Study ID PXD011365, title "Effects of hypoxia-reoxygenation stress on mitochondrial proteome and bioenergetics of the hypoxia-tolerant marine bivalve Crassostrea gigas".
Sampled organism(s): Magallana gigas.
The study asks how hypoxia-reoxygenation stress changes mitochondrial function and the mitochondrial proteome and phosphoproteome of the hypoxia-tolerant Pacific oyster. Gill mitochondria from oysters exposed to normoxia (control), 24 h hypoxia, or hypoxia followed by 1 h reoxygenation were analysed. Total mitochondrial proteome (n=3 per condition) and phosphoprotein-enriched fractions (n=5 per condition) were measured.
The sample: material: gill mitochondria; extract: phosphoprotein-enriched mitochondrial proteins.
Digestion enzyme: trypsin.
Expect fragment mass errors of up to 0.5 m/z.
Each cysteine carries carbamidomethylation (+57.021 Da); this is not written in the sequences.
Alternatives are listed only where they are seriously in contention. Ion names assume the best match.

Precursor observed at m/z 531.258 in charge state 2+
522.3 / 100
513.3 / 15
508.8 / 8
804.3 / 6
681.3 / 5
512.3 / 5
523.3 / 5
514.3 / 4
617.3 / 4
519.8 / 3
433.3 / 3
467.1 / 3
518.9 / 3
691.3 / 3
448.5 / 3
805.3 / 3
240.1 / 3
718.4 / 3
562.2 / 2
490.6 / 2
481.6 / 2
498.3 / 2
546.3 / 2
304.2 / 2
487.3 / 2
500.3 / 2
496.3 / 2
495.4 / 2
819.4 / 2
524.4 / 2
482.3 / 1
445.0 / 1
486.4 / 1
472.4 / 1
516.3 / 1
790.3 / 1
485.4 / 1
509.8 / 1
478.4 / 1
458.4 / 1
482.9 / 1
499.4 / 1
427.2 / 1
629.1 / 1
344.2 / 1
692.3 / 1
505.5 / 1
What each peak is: 522.3: parent-H2O^2+; 804.3: y6; 433.3: y3; 691.3: y5; 805.3: y6 isotope; 240.1: b2-H2O; 562.2: y4; 692.3: y5 isotope
Ranking:
1. EKLEEEER, very high, 99%
Chemical formula: C43H72N12O19
Calculated mass: 1060.5037 Da
Matched intensity: 55%
Bonds covered: 4 of 7
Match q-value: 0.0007
Residues whose order the peaks leave open: E1-K2, E6-R8